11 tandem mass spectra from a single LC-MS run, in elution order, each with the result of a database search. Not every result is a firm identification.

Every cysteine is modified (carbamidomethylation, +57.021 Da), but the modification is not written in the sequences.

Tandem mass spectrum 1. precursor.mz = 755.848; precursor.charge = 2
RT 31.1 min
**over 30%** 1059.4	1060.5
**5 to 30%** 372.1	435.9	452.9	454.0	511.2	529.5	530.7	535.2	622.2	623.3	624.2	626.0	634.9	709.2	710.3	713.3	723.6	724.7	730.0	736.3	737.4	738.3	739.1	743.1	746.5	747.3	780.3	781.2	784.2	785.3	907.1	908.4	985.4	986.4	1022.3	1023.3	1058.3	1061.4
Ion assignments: b3-H2O (372.1), y4 (535.2), y5 (622.2), y11^2 (634.9), y6 (709.2), y6 13C (710.3), b6-H2O (713.3), y7 (780.3), y7 13C (781.2), b7-H2O (784.2), y8 (908.4), y9 (1022.3), y9 13C (1023.3)
Peptide call: EIM[Oxidation]VNQASSCDLK [confident]
Theoretical neutral mass: 1509.6803 Da; Bond coverage: 7 of 12

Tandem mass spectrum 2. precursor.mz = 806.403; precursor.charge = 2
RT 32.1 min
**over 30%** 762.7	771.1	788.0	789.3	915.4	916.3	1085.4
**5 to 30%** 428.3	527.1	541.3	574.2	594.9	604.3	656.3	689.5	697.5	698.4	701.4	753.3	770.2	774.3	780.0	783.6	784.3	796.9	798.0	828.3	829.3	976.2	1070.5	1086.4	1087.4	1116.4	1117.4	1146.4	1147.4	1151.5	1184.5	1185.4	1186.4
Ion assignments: b5 (428.3), b6 (527.1), y5 (541.3), y6 (656.3), y7-H2O (753.3), y16^2 or y7 (771.1), b9 (784.3), y8 (828.3), y9 (915.4), y9 13C (916.3), y11 (1085.4), y11 13C (1086.4), y12 (1184.5)
Peptide call: AGAEVVGISGDDVASHK [probable]
Theoretical neutral mass: 1610.7900 Da; Bond coverage: 6 of 16

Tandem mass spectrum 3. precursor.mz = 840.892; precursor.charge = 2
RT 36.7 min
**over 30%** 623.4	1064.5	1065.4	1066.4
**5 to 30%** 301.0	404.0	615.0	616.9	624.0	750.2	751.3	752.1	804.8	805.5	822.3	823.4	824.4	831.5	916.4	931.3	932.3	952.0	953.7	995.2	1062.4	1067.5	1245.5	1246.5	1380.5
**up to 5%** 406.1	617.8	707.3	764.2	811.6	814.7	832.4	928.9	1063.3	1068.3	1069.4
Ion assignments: b2 (301.0), y6 (750.2), b8 (931.3), b8 13C (932.3), y12 (1380.5)
Peptide call: HYETGETLPEDVYK [possible]

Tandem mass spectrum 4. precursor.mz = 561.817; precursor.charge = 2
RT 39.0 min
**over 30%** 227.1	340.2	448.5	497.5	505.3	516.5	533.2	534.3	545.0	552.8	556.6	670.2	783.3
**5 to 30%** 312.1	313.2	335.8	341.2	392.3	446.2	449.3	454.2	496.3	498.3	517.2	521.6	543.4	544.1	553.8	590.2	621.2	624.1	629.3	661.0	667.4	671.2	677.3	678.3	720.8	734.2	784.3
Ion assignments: b2 (227.1), a3 (312.1), y7^2 (335.8), b3 (340.2), y8^2 (392.3), y5 (446.2), y10^2 (505.3), y6 (533.2), p-H2O^2 (552.8), b5 (590.2), y7 (670.2), y7 13C (671.2), b6 (677.3), b7 (734.2), y8 (783.3), y8 13C (784.3)
Peptide call: [Acetyl]-ALILHSGAGNK [confident]
Theoretical neutral mass: 1121.6193 Da; Bond coverage: 7 of 10

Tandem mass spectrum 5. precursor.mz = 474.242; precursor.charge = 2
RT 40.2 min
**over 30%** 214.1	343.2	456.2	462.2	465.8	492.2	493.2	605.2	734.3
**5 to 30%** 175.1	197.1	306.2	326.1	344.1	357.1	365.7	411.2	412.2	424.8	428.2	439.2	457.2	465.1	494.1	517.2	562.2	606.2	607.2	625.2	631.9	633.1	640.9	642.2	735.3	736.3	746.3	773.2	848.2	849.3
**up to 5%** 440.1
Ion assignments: y1 (175.1), b2-NH3 (197.1), b2 (214.1), y2 (306.2), b3-NH3 (326.1), b3 (343.2), y6^2 (424.8), a4 (428.2), b4-NH3 (439.2), b4-NH3 13C (440.1), b4 (456.2), b4 13C (457.2), p-H2O^2 (465.1), y3 (492.2), y3 13C (493.2), y4 (605.2), y4 13C (606.2), b5-NH3 (625.2), b5 (642.2), y5 (734.3), y5 13C (735.3), b6 (773.2), y6 (848.2), y6 13C (849.3)
Peptide call: VNEIWMR [confident]
Theoretical neutral mass: 946.4695 Da; Bond coverage: 6 of 6

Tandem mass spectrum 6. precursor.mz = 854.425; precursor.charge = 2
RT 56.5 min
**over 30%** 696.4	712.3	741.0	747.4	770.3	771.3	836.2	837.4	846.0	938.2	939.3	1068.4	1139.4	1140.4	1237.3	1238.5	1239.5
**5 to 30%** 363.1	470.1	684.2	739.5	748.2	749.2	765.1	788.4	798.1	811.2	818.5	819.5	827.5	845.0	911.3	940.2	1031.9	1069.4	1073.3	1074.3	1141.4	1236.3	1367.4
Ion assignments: b4 (470.1), y11^2 (684.2), y5 (696.4), y12^2 (741.0), y13-H2O^2 (788.4), y6 (811.2), y8 (1068.4), y9 (1139.4), y9 13C (1140.4), y10 (1238.5), y10 13C (1239.5), y11 (1367.4)
Peptide call: NLIEVAEQDYEKEK [possible]; alternatively NLLEVAEQDYEKEK [possible]

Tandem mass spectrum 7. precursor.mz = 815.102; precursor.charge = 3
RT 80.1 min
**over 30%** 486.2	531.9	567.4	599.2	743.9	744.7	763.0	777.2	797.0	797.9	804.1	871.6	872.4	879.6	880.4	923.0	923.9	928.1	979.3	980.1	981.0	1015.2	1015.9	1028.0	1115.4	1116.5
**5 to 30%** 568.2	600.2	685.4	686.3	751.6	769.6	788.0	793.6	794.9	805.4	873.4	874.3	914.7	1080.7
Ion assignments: b5 (486.2), b6 (599.2), b7 (686.3), y20^3 (743.9), a8 (805.4), y15^2 (879.6), y16^2 (923.0), y18^2 (1015.2), y20^2 (1115.4)
Peptide call: DVAEAISFSNLYAPEHLIINVK [probable]
Theoretical neutral mass: 2442.2795 Da; Bond coverage: 5 of 21

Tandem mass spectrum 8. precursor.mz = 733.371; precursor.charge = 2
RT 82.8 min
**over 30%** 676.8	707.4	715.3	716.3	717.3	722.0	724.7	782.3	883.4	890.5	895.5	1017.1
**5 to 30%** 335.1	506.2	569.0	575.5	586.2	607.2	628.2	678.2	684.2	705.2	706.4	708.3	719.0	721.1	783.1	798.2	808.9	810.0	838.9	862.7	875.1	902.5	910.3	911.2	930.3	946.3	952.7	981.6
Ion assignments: y3 (335.1), y11^2 (676.8), b6 (684.2), p-H2O^2 (724.7), y6 (782.3), y6 13C (783.1), b7 (798.2)
Peptide call: NLEDLVNFWSTK [possible]

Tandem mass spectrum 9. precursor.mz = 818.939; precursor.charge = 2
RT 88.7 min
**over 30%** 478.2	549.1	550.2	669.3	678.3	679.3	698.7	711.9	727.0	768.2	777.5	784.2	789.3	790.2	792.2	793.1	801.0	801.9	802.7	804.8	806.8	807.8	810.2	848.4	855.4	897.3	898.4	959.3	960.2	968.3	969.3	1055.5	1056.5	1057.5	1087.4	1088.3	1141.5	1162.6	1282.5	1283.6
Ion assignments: y4 (550.2), b8 (669.3), y14^2 (727.0), y6 (768.2), p-H2O^2 (810.2), y7 (897.3), y8 (968.3), y9 (1055.5), y9 13C (1056.5), b12 (1087.4), y12 (1282.5), y12 13C (1283.6)
Peptide call: ALGIGGLSAEFADIFR [confident]
Theoretical neutral mass: 1635.8621 Da; Bond coverage: 7 of 15

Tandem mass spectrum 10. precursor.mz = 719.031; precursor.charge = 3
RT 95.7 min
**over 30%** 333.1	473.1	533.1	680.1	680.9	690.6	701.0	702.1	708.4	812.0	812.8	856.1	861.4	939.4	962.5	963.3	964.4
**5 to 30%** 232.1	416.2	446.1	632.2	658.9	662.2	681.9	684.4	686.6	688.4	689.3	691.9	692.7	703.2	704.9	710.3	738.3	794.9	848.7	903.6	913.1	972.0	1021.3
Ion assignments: y2 (232.1), y3 (333.1), y4 (446.1), y5 (533.1), y6-H2O (662.2), y6 (680.1), b12^2 (689.3), b13^2 (738.3), b14^2 (812.0), y15^2 (848.7), b17^2 (962.5)
Peptide call: DTDKPFLMAIEDVFSITGR [probable]
Theoretical neutral mass: 2154.0667 Da; Bond coverage: 7 of 18

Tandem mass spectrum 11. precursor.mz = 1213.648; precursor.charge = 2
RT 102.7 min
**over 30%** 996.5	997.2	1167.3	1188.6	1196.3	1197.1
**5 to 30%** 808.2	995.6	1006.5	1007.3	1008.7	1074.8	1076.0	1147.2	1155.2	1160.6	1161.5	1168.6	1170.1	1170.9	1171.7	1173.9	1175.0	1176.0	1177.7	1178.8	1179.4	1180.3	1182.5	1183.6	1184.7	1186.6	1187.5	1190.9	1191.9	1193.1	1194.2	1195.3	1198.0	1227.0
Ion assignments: none made
Peptide call: ATSDLLLVQSDLYTLVDGFVTR [possible]

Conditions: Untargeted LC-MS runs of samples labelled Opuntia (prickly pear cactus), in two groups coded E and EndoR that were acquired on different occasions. Enzyme: trypsin. Peptide fragmentation: CID. Fragment tolerance: 0.5 m/z.